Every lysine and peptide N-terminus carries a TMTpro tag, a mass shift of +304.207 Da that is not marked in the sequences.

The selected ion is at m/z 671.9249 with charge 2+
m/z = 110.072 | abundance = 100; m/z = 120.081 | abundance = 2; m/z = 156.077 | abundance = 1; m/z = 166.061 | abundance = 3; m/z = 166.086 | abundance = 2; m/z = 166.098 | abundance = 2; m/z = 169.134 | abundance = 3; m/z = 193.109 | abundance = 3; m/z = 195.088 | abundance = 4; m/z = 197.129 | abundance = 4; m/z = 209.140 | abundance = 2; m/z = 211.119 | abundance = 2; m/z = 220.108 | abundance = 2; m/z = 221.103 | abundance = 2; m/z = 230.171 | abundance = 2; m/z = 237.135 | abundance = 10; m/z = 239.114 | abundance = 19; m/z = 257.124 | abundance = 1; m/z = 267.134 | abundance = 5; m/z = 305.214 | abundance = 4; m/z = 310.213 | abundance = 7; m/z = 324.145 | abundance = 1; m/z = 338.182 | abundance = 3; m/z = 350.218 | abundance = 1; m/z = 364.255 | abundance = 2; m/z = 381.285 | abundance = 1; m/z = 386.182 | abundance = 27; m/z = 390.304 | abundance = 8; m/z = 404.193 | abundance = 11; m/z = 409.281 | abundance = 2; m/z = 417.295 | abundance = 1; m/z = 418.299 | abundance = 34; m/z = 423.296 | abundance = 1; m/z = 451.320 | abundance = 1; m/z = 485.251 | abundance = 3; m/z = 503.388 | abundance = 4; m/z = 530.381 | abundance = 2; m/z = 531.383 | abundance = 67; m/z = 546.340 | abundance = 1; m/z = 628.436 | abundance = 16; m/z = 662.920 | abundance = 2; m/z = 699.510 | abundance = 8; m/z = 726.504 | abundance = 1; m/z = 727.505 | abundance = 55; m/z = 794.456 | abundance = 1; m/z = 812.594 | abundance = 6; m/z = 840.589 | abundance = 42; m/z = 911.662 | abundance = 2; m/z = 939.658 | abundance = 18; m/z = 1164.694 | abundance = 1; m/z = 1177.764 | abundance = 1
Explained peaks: 166.086 [y1]; 267.134 [y2]; 404.193 [y3]; 418.299 [b1]; 531.383 [b2]; 628.436 [b3]; 727.505 [b4]; 840.589 [b5]; 939.658 [b6]; 1177.764 [b8]; 386.182 [y3-H2O]; 485.251 [y4-H2O]; 794.456 [y7-H2O]; 390.304 [a1]; 503.388 [a2]; 699.510 [a4]; 812.594 [a5]; 911.662 [a6]; 662.920 [parent-H2O++]; 169.134 [internal PV-CO]; 197.129 [internal PV]; 209.140 [internal VH-CO]; 211.119 [internal HT-CO]; 221.103 [internal HT-H2O]; 237.135 [internal VH]; 239.114 [internal HT]; 310.213 [internal LPV]; 338.182 [internal VHT]; 350.218 [internal LVH]; 409.281 [internal PVLV]; 423.296 [internal LPVL]; 546.340 [internal PVLVH]; 110.072 [imm. H]; 120.081 [imm. F]; 305.214 [cleaved tag]
Peptide: LLPVLVHTF [firm]
Modifications: only the fixed ones
Mass error: +0.6 ppm
Intensity explained: 94%
Termini: one end was not made by the enzyme

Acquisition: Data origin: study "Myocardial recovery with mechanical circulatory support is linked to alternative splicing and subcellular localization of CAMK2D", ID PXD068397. Source organism: Homo sapiens. Digestion of the proteins employed trypsin. The instrument in this experiment was Q Exactive HF-X. These are deconvoluted peaks, so an ion of higher charge, the precursor included, can appear at its 1+ m/z.